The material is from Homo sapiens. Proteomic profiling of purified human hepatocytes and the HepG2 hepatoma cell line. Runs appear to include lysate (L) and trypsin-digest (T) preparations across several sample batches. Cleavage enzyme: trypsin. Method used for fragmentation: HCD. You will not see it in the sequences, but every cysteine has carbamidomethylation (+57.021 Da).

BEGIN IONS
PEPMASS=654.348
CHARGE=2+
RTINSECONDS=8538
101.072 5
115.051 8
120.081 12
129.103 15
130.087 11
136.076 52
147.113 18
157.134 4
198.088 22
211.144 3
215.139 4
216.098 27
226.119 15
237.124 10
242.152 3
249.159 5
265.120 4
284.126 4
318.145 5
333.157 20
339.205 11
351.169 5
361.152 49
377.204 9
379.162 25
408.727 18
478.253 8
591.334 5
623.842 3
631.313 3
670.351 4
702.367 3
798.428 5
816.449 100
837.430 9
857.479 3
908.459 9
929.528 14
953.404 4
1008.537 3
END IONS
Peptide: (carb)-ATYLPQLTTEK
Match probability: 0.99
PTMs: carbamylation on the N-terminus | Molecular formula: C58H94N14O20 | Calculated mass: 1306.6769 Da | Matched intensity: 83% | Bonds covered: 8 of 10 | Neutral mass: 1306.681 Da | Residues the ladder does not order: P5-Q6, T9-E10
Peak annotations: y7+ = 816.449, Y immonium = 136.076, b3-H2O+ = 361.152, b2+ = 216.098, b3+ = 379.162, b2-H2O+ = 198.088, y1+ = 147.113, y7++ = 408.727, y1-H2O+ = 129.103, internal PQ = 226.119, y8+ = 929.528, y1-NH3+ = 130.087, internal LPQ = 339.205, internal TY-CO = 237.124, y3+ = 377.204, b1+ = 115.051, y4+ = 478.253, a3+ = 351.169, y5+ = 591.334, Q immonium = 101.072, internal TY = 265.120, internal LT = 215.139, internal LP = 211.144, internal QL = 242.152, y6-NH3+ = 702.367